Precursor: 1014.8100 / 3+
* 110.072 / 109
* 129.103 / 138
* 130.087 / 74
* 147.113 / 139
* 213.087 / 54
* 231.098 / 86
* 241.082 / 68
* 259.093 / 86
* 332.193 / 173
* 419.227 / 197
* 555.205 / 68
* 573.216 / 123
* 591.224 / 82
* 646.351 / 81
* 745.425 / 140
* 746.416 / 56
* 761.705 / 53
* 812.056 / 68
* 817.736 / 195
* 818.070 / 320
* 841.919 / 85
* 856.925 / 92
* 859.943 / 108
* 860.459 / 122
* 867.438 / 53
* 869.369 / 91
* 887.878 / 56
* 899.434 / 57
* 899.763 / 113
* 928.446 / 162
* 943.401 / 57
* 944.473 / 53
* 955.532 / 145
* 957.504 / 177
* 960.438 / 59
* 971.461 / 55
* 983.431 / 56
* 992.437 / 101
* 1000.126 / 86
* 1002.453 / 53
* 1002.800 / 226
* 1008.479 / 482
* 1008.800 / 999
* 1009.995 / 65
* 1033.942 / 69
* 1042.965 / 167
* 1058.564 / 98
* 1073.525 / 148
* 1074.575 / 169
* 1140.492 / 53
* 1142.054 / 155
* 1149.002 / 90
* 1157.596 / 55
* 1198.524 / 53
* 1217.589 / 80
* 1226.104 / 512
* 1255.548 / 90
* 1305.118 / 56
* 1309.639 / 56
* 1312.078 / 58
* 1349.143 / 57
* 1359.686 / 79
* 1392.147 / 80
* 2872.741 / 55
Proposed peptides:
* EESSGTPAHQMNLRGC[+57.0215]EVTPDVNISGQK picked at isotope +1 - 90%
Modifications: carbamidomethylation on C16; Chemical formula: C123H201N39O47S2; Theoretical neutral mass: 3040.3978 Da; Share of listed intensity explained: 71%; Bonds covered: 17 of 27; Source protein: Fermitin family homolog 2 (FERMT2, Q96AC1); Taxon: Homo sapiens; Residues whose order the peaks leave open: G5-T6, P7-A8, Q10-E17, G26-Q27
What each peak is: 110.072 imm. H | 129.103 y1-H2O | 130.087 y1-NH3 | 147.113 y1 | 213.087 internal-PD | 231.098 a2 | 241.082 b2-H2O | 259.093 b2 | 332.193 y3 | 419.227 y4 | 573.216 b6-H2O | 591.224 b6 | 646.351 y6 | 745.425 y7 | 860.459 y8 | 869.369 b16-H2O^2+ | 899.434 y25^3+ | 899.763 y25^3+ iso1 | 928.446 y26^3+ | 957.504 y9 | 971.461 y27^3+ | 983.431 b18-H2O^2+ | 992.437 b18^2+ | 1008.479 prec-H2O^3+ | 1008.800 prec-NH3^3+ | 1033.942 b19-H2O^2+ | 1042.965 b19^2+ | 1058.564 y10 | 1073.525 y19^2+ | 1140.492 b21-NH3^2+ | 1142.054 y20^2+ | 1149.002 b21^2+ | 1157.596 y11 | 1198.524 b22^2+ | 1217.589 y22-NH3^2+ | 1226.104 y22^2+ | 1255.548 b23^2+ | 1305.118 y24^2+ | 1312.078 b24^2+ | 1392.147 y26^2+

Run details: organism=Homo sapiens. Sample details: material: cells; extract: HLA class I bound peptides (immunoprecipitation); fraction: SCX fraction 2. The technique used to fragment the peptides was HCD.